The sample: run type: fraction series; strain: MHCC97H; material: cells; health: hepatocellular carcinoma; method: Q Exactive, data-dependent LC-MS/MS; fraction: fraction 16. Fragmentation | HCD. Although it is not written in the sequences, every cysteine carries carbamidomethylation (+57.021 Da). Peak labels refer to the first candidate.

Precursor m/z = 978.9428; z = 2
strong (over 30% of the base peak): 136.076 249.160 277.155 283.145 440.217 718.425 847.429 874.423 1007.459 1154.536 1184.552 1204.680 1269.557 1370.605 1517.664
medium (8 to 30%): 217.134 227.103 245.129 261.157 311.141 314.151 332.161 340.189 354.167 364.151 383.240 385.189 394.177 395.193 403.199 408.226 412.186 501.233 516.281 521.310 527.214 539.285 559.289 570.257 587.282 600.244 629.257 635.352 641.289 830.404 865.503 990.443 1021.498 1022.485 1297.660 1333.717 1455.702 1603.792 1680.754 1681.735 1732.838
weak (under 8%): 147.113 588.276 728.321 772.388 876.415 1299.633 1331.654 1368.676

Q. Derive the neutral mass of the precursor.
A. 1955.871 Da [(m/z − 1.00728) × 2].

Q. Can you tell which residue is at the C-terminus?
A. Lysine (K)

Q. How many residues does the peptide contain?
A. Its length is 15 residues.

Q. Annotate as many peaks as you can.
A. 249.160: a2, 847.429: y7, 277.155: b2, 136.076: Imm-Y, 1370.605: y11, 1007.459: y8, 440.217: b3, 1154.536: y9, 283.145: int YF-CO, 1269.557: y10, 1517.664: y12, 1680.754: y13, 635.352: y5, 261.157: y2, 408.226: y3, 311.141: int YF, 587.282: b4, 559.289: a4, 527.214: int YFTD, 412.186: int YFT, 394.177: int YFT-H2O, 364.151: int FTD, 521.310: y4, 830.404: y7-NH3, 990.443: y8-NH3, 147.113: y1

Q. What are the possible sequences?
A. YIYFTDFCPDNLFNK
Confidence: 99%

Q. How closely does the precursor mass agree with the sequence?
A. Calc. m/z 978.9455, error -2.7 ppm.